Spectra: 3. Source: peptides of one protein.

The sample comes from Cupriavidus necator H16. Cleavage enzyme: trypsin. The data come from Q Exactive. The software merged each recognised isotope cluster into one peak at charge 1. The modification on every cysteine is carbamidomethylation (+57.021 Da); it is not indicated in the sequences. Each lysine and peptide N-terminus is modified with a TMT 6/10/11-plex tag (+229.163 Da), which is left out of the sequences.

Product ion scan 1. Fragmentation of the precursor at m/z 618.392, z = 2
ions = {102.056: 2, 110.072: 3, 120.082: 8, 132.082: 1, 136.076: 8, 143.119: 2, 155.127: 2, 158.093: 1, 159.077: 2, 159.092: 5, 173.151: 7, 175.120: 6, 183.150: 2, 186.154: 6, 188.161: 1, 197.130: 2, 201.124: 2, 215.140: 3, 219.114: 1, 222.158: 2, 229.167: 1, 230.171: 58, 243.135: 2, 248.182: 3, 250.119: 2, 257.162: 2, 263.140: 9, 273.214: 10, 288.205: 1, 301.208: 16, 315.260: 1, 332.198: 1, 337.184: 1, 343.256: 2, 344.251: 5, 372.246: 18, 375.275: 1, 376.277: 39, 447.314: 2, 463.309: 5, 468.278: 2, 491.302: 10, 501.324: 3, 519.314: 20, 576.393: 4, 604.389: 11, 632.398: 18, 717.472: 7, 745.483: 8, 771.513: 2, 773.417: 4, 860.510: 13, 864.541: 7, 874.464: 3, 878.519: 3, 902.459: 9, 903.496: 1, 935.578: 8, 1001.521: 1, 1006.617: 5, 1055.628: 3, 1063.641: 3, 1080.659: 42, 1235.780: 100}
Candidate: AAFLIDK - 99%
What each peak is: 1235.780 is precursor | 230.171 is cleaved tag | 376.277 is y1 | 519.314 is b3 | 372.246 is b2 | 632.398 is b4 | 301.208 is b1 | 860.510 is b6 | 604.389 is y3 | 273.214 is a1 | 491.302 is y2 | 120.082 is immonium F | 745.483 is b5 | 935.578 is y6 | 717.472 is y4 | 864.541 is y5 | 344.251 is a2 | 332.198 is int. AFL

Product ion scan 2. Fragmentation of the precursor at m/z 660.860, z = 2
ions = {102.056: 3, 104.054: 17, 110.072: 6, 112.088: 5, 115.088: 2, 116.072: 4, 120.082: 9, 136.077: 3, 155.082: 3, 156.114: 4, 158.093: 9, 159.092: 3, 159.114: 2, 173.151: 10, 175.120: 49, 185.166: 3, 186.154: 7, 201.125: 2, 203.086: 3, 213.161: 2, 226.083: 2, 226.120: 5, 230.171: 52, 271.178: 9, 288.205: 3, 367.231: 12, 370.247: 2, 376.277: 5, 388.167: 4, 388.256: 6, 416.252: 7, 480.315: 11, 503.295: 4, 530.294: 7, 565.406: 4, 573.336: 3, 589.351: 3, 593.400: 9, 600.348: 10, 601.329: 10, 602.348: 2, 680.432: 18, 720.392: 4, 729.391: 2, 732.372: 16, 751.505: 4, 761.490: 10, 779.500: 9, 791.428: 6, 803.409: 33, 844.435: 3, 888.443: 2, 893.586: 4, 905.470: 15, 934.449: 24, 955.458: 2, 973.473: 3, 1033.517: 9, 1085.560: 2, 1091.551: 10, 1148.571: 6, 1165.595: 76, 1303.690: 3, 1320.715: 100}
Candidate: WNAMAMVLR - 99%
What each peak is: 1320.715 is precursor | 230.171 is cleaved tag | 175.120 is y1 | 803.409 is b5 | 934.449 is b6 | 104.054 is immonium M | 732.372 is b4 | 905.470 is y8 | 601.329 is b3 | 158.093 is y1-17 | 1033.517 is b7 | 271.178 is y2-17 | 530.294 is b2 | 416.252 is b1 | 388.256 is a1 | 791.428 is y7 | 112.088 is immonium R-17 | 720.392 is y6 | 388.167 is int. NAMA | 288.205 is y2 | 159.092 is immonium W | 589.351 is y5 | 573.336 is a3 | 370.247 is y3-17 | 888.443 is y8-17

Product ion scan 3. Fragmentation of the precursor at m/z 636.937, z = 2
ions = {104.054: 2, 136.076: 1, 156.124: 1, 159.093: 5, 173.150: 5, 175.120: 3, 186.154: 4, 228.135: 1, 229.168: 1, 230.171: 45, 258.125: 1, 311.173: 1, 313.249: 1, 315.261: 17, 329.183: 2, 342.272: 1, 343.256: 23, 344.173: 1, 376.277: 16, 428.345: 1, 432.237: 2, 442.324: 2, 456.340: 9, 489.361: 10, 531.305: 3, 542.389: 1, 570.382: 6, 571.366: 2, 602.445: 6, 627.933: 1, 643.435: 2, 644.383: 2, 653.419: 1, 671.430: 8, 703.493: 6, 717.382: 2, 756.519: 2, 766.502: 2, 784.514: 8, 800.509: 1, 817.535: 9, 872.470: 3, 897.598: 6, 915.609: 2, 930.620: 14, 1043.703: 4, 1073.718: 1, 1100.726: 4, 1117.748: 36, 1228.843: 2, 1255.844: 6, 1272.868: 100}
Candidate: ILNTLLK - 99%
What each peak is: 1272.868 is precursor | 230.171 is cleaved tag | 343.256 is b1 | 315.261 is a1 | 376.277 is y1 | 930.620 is y6 | 489.361 is y2 | 817.535 is y5 | 456.340 is b2 | 784.514 is b5 | 671.430 is b4 | 570.382 is b3 | 602.445 is y3 | 703.493 is y4 | 897.598 is b6 | 329.183 is int. LNT | 643.435 is a4 | 756.519 is a5 | 766.502 is b5-18 | 627.933 is precursor-18^2 | 800.509 is y5-17 | 311.173 is int. LNT-18 | 428.345 is a2 | 542.389 is a3 | 653.419 is b4-18

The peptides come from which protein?
Pyruvate dehydrogenase E1 component (pdhA, Q59097).

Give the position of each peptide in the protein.
AAFLIDK (41-47), WNAMAMVLR (95-103), ILNTLLK (508-514).

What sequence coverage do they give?
23 of 895 residues, which is 3%.